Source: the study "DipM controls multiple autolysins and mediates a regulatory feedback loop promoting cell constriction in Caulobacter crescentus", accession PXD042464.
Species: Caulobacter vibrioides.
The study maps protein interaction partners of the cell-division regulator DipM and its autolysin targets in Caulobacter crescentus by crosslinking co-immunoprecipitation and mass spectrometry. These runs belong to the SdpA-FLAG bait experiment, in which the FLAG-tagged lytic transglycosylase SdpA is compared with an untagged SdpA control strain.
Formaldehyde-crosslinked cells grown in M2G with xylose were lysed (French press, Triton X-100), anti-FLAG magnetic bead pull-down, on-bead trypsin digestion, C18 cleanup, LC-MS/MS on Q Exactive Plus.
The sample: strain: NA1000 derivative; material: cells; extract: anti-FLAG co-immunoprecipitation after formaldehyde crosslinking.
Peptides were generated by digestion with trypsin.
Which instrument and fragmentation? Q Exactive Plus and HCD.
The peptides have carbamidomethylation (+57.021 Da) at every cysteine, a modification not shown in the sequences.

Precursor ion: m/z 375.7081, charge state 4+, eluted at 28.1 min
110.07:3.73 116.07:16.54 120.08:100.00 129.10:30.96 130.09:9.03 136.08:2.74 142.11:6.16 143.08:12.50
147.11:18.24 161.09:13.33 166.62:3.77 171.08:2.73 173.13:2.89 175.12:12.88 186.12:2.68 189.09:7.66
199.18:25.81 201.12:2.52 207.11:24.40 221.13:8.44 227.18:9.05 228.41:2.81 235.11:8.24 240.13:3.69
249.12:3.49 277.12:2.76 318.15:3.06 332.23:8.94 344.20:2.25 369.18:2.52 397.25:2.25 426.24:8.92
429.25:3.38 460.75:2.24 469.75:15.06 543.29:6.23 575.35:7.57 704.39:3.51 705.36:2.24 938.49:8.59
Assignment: LLSTFSFEKDGKK
Probability: 99%
Modified residues: none; Calculated monoisotopic mass: 1498.8031 Da; Error: +0.1 ppm; Backbone bonds with an ion: 8 of 12; Protein match: Protein translocase subunit SecA (secA, B8H392); Protein positions: 458-470; Organism: Caulobacter vibrioides; Observed mass: 1498.803 Da; Residues whose order the peaks leave open: S3-T4, K9-D10, G11-K12
Assigned peaks: 120.08 = imm F; 129.10 = y1-H2O; 130.09 = y1-NH3; 147.11 = y1; 161.09 = int ST-CO; 166.62 = y3²⁺; 171.08 = int ST-H2O; 173.13 = int LS-CO; 186.12 = int GK; 189.09 = int ST; 199.18 = a2; 201.12 = int LS; 207.11 = int FS-CO; 221.13 = int TF-CO; 227.18 = b2; 235.11 = int FS; 249.12 = int TF; 277.12 = int FE; 332.23 = y3; 397.25 = b4-H2O; 426.24 = y7²⁺; 429.25 = y4-H2O; 460.75 = y8-H2O²⁺; 469.75 = y8²⁺; 543.29 = y9²⁺; 575.35 = y5; 704.39 = y6; 938.49 = y8